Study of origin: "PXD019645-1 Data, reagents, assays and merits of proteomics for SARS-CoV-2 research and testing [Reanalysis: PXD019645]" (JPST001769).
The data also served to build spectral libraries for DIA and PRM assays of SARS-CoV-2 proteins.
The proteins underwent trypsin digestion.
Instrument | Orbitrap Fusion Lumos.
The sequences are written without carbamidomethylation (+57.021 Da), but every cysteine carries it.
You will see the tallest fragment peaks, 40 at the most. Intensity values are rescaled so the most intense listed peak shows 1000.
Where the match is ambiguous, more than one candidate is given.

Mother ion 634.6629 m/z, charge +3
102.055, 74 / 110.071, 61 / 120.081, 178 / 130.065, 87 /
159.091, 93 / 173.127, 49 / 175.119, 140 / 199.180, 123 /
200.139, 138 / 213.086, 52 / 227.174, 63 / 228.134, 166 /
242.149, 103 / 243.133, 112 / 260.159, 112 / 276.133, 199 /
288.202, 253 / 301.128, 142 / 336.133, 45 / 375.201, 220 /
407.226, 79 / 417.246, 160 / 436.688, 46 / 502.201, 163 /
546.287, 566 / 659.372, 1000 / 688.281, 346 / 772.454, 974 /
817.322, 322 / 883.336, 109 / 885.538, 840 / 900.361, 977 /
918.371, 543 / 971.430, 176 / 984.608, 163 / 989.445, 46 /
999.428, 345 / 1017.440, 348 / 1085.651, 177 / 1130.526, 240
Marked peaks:
  659.372 y5+
  900.361 b7-H2O+
  772.454 y6+
  885.538 y7+
  546.287 y4+
  918.371 b7+
  1017.440 b8+
  688.281 b5+
  999.428 b8-H2O+
  817.322 b6+
  288.202 y2+
  1130.526 b9+
  1085.651 y9+
  984.608 y8+
  502.201 b4+
  417.246 y3+
  301.128 b2+
  175.119 y1+
  199.180 int. LI-CO
  243.133 int. LE
  159.091 immonium W
  102.055 immonium E
  227.174 int. LI
  110.071 immonium H
  989.445 a8+
  336.133 b5-NH3++
First choice: HYSNWETVLILEELR (99%)
Mods: none
Theoretical neutral mass: 1900.9683 Da
Mass error: -0.8 ppm
Intensity explained: 83%
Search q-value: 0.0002